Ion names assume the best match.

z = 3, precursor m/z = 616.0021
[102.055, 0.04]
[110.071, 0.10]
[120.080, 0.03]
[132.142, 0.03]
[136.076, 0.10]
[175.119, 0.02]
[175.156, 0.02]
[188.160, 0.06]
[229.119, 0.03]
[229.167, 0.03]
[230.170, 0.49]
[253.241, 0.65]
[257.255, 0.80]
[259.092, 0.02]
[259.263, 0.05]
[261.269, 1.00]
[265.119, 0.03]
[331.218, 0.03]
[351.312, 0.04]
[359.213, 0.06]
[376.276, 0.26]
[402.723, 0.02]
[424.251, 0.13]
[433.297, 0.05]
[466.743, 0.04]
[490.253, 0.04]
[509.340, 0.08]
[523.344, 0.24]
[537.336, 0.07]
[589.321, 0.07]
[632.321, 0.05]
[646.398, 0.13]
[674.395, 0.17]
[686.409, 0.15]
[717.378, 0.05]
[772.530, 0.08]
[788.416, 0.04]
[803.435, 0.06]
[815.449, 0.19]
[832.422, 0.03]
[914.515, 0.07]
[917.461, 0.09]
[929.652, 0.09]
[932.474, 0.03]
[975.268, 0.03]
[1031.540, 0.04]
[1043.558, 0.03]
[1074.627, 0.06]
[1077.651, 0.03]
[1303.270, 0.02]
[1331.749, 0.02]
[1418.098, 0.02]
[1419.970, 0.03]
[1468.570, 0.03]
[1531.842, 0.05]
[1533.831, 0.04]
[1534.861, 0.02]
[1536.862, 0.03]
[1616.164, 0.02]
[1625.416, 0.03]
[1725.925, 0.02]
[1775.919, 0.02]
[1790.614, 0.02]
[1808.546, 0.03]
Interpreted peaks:
  376.276 y_1 +K(+229.16)
  523.344 y_2 +F
  686.409 y_3 +Y
  815.449 y_4 +E
  914.515 y_5 +V
  1043.558 y_6 +E
  424.251 b_1 +(+229.16)-H(+57.02)
  537.336 b_2 +L
  674.395 b_3 +H
  803.435 b_4 +E
  932.474 b_5 +E
  466.743 b_5++
  1031.540 b_6 +V
  509.340 a_2
  646.398 a_3
  102.055 immonium E
  110.071 immonium H
  120.080 immonium F
  136.076 immonium Y
  230.170 whole tag
Peptide: (+229.16)-H(+57.02)LHEEVEYFK(+229.16)
Assignment confidence: fairly confident
Elemental formula: C80[13C]8H130N18[15N]2O23 | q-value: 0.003 | Measured neutral mass: 1844.984 Da | Residues whose order the peaks leave open: none

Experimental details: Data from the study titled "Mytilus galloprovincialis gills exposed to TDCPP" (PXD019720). The sample was obtained from Mytilus galloprovincialis. Recorded for this sample: run type: fraction series; material: gills; mixed conditions: control, solvent control (acetone) and TDCPP 10 µg/L at 7 and 28 days; extract: high pH reversed-phase peptide fraction; fraction: fraction 5. Digestion: trypsin. Analysis was carried out on LTQ Orbitrap Elite.